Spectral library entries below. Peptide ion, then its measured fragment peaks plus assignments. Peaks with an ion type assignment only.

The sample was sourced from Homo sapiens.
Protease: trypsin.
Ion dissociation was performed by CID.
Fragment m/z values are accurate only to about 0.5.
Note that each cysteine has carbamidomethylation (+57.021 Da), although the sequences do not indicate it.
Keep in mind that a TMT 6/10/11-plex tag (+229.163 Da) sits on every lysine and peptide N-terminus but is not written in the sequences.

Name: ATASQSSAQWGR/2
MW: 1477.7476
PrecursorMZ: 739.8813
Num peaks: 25
301.3 16 b1
401.3 9 y3-NH3
402.2 12 b2
418.3 8 y3
473.3 15 b3
560.3 10 b4
660.5 9 a5
687.4 9 y6-NH3
688.4 15 b5
704.4 17 y6
731.1 100 precursor-H2O++
775.4 11 b6
791.4 12 y7
862.4 8 b7
919.4 8 y8
933.5 11 b8
1006.5 25 y9
1007.5 9 y9 M+1
1061.5 38 b9
1062.5 10 b9 M+1
1077.4 13 y10
1078.5 9 y10 M+1
1178.5 34 y11
1179.5 14 y11 M+1
1304.6 8 b11
P(correct): 0.99

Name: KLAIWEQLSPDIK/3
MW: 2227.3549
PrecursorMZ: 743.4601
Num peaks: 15
376.3 21 y1
489.3 34 y2
536.1 14 b5++
600.4 31 b6++
664.5 100 b7++
701.4 80 y4
702.4 23 y4 M+1
721.0 100 b8++
764.6 95 b9++
788.5 45 y5
789.4 20 y5 M+1
870.7 23 b11++
884.7 13 b4
901.5 17 y6
927.2 14 b12++
P(correct): 0.99

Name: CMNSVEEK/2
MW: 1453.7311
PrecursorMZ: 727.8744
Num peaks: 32
362.3 14 a1
376.3 47 y1
390.3 40 b1
487.3 7 y2-H2O
493.3 9 a2
505.4 56 y2
506.3 12 y2 M+1
521.3 15 b2
607.4 7 a3
616.4 5 y3-H2O
634.4 41 y3
694.4 11 a4
719.2 100 precursor-H2O++
719.8 40 precursor-NH3++
722.3 8 b4
733.5 6 y4
793.4 8 a5
802.5 5 y5-H2O
820.5 31 y5
821.4 39 b5
822.3 11 b5 M+1
917.5 7 y6-NH3
922.4 7 a6
934.5 43 y6
935.5 12 y6 M+1
950.4 67 b6
951.4 24 b6 M+1
1051.5 6 a7
1065.5 43 y7
1066.5 18 y7 M+1
1079.4 52 b7
1080.4 24 b7 M+1
P(correct): 0.99

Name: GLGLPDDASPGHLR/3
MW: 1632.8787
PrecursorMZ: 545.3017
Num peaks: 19
288.2 13 y2
290.4 37 y5++
333.9 15 y6++
426.6 12 y8++
449.4 22 b7++
457.4 14 b3
482.2 11 y4
533.0 91 y10++
539.3 88 precursor-H2O+++
570.4 100 b4
571.3 30 b4 M+1
579.3 82 y5
580.3 19 y5 M+1
666.4 29 y6
673.9 11 b12++
737.4 8 y7
782.5 14 b6
897.5 16 b7
1055.6 9 b9
P(correct): 0.99

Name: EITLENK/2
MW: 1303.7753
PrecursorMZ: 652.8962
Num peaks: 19
331.3 19 a1
359.2 66 b1
376.4 31 y1
444.3 13 a2
472.3 51 b2
490.3 48 y2
555.3 14 b3-H2O
573.4 41 b3
619.3 61 y3
644.1 100 precursor-H2O++
732.5 43 y4
733.5 16 y4 M+1
815.5 57 b5
833.5 79 y5
834.5 33 y5 M+1
929.5 28 b6
930.4 18 b6 M+1
946.5 71 y6
947.5 40 y6 M+1
P(correct): 0.99